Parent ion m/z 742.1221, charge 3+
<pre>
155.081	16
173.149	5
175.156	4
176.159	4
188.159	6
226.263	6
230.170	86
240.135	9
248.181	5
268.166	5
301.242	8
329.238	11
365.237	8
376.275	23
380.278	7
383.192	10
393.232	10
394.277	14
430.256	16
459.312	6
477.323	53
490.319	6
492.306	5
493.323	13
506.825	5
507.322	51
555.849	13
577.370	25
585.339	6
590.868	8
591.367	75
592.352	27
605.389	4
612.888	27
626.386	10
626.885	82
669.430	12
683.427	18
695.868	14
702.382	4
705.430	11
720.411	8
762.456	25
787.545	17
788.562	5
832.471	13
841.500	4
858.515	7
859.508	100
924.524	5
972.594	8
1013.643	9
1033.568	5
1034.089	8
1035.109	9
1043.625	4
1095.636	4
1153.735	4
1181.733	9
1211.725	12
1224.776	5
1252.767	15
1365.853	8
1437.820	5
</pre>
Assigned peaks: {"155.081": "internal PG", "230.170": "whole tag", "240.135": "internal PAA", "268.166": "internal LPG", "301.242": "a1", "329.238": "b1", "376.275": "y1", "383.192": "internal PGLD", "394.277": "b3 2+", "430.256": "y6 2+", "459.312": "y2-H2O", "477.323": "y2", "507.322": "b5 2+", "555.849": "b6 2+", "591.367": "b7 2+", "592.352": "y3", "626.885": "b8 2+", "683.427": "b9 2+", "705.430": "y4", "762.456": "y5", "787.545": "b3", "841.500": "y6-H2O", "859.508": "y6", "972.594": "y7", "1013.643": "b5", "1043.625": "y8", "1153.735": "a7", "1181.733": "b7", "1211.725": "y10", "1224.776": "a8", "1252.767": "b8", "1365.853": "b9", "1437.820": "y12"}
Rank 1: (tmt)-VTK(tmt)PEPAALPGLDTK(tmt) (firm, 99%)
Calculated monoisotopic mass: 2223.3447 Da | Mass error: -0.1 ppm | Bond coverage: 12 of 14 | From protein: E3 ubiquitin-protein ligase HERC2 (HERC2, O95714) | Species: Homo sapiens

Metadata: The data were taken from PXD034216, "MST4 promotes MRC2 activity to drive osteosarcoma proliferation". This one is from Homo sapiens. Experimental condition: strain: SaOS-2; material: osteosarcoma cells; tmt mix: MST4 overexpression and empty vector control, three replicates each. Protease: trypsin. Spectra were recorded on Orbitrap Fusion using HCD fragmentation.